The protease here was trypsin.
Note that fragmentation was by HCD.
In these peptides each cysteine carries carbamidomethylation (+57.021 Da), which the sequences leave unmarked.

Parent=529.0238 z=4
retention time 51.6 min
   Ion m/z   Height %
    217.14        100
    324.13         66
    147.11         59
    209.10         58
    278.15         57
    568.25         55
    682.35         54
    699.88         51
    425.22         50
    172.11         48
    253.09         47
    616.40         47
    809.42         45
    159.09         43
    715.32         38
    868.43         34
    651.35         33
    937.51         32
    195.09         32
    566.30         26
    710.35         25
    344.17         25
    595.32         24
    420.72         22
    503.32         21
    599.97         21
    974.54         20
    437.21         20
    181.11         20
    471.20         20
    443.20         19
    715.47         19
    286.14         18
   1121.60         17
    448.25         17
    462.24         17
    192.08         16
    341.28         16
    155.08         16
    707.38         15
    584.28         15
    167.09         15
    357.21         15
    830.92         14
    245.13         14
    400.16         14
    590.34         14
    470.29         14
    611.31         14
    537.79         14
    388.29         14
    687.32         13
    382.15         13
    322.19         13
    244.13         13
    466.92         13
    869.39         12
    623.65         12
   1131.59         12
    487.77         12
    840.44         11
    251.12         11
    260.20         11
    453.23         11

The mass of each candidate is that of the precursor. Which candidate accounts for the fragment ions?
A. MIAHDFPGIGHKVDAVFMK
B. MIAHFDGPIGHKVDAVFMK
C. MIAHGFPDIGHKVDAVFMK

Which one? A, MIAHDFPGIGHKVDAVFMK. Compare the matched b and y ions: 21 for A, 19 for B and 16 for C.

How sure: very strong, 99%
Peak labels: 217.14 [a2], 324.13 [internal AHD], 147.11 [y1], 209.10 [internal AH], 278.15 [y2], 568.25 [b5], 699.88 [y13^2], 425.22 [y3], 253.09 [internal HD], 809.42 [y7], 715.32 [b6], 651.35 [y12^2], 937.51 [y8], 195.09 [internal GH], 566.30 [y10^2], 710.35 [y6], 595.32 [y5], 599.97 [y16^3], 437.21 [internal IAHD], 181.11 [internal AH-CO], 471.20 [internal AHDF], 286.14 [internal VDA], 462.24 [internal PGIGH], 155.08 [internal PG], 167.09 [internal GH-CO], 830.92 [y15^2], 245.13 [b2], 400.16 [internal HDF], 590.34 [internal PGIGHK], 537.79 [y9^2], 687.32 [a6], 322.19 [internal IAH], 466.92 [y13^3], 869.39 [b8], 623.65 [y17^3], 1131.59 [y10], 453.23 [b4]